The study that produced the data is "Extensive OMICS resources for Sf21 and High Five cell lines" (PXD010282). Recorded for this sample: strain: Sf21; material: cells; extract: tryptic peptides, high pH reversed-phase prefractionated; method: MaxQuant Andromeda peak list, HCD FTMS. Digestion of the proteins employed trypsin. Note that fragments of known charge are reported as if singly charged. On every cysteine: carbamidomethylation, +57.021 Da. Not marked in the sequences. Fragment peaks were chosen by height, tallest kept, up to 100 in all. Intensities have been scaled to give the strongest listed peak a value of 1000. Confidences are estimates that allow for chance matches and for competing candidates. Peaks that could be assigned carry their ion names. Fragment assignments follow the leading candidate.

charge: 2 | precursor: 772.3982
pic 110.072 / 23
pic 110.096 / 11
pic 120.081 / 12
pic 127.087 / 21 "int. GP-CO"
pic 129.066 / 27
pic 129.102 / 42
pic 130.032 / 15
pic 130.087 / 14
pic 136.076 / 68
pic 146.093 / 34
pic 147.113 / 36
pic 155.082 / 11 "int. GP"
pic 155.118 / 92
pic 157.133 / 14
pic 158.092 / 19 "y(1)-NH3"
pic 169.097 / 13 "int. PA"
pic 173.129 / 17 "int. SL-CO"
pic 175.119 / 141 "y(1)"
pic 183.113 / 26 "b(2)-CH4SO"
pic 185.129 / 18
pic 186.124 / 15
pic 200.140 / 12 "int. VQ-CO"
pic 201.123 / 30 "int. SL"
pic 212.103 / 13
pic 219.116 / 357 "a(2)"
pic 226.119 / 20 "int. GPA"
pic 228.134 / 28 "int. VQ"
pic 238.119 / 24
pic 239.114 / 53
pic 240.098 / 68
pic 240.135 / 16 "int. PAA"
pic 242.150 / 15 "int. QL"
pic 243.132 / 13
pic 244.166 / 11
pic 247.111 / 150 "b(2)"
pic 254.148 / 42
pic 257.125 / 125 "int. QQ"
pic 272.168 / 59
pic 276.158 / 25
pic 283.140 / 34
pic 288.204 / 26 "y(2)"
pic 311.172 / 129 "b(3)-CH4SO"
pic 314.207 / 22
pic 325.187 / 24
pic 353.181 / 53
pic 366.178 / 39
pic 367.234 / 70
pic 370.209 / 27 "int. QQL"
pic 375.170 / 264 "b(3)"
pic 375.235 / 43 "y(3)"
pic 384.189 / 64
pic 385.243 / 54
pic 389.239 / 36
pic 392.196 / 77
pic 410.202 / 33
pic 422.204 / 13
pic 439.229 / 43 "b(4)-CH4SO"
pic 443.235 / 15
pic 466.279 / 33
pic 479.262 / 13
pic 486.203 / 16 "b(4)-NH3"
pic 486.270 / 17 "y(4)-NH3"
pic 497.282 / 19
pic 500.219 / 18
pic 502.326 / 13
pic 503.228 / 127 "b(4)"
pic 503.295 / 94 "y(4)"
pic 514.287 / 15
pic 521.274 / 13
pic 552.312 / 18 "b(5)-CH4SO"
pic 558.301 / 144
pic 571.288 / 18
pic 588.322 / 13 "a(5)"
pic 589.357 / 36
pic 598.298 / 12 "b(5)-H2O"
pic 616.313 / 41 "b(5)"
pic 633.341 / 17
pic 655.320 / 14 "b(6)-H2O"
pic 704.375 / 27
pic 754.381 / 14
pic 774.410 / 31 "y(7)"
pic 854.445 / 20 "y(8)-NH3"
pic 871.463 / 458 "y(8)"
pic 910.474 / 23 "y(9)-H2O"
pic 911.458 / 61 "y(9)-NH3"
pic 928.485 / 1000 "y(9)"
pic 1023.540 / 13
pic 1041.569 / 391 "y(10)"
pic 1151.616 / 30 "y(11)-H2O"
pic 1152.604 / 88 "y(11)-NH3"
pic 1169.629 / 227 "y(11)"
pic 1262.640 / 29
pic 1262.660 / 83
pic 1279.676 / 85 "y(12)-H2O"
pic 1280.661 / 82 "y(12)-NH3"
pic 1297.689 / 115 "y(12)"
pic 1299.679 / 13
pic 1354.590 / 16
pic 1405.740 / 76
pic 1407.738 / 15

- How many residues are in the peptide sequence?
  The peptide is 14 residues long.

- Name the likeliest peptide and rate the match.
  M[+15.9949]VQQLGPAAEQSLR, 0.99

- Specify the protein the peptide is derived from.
  ATP-binding cassette sub-family C member 4 (LOC118262414, A0A9R0CUC7, Spodoptera frugiperda), residues 1327 to 1340; it is shared, with other genes numbering 3.